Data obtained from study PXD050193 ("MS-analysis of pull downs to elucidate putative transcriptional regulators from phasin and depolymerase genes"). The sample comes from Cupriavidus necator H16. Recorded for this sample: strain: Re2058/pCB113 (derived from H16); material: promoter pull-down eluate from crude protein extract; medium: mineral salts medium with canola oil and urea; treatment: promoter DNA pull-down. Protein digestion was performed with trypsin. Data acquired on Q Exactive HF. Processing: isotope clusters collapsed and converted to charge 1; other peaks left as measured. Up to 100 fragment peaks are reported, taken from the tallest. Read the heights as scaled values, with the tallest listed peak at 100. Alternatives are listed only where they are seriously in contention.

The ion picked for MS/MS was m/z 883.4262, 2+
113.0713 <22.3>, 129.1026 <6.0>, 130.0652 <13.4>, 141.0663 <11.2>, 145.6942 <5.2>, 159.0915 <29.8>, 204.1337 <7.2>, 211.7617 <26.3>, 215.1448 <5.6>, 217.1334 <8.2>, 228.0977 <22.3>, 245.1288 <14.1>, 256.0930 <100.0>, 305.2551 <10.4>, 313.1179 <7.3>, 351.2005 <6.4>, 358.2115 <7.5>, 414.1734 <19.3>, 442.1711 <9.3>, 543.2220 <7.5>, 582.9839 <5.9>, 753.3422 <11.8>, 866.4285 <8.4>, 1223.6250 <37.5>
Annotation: 204.1337 [y2], 351.2005 [y3], 753.3422 [y7], 866.4285 [y8], 1223.6250 [y11], 141.0663 [b1], 256.0930 [b2], 442.1711 [b3], 543.2220 [b4], 129.1026 [y1-18], 113.0713 [a1], 228.0977 [a2], 414.1734 [a3], 217.1334 [internal PF-28], 245.1288 [internal PF], 358.2115 [internal PFL], 159.0915 [immonium W]
First choice: (+26.02)-NDWTPFLLTGDEFGK, 85%
Error: +1.1 ppm; Share of listed intensity explained: 82%; Source protein: Probable extra-cytoplasmic solute receptor,putative component of transport system, tripartite tricarboxylate transport (TTT) family (H16_A3718, Q0K5E7); Protein's organism: Cupriavidus necator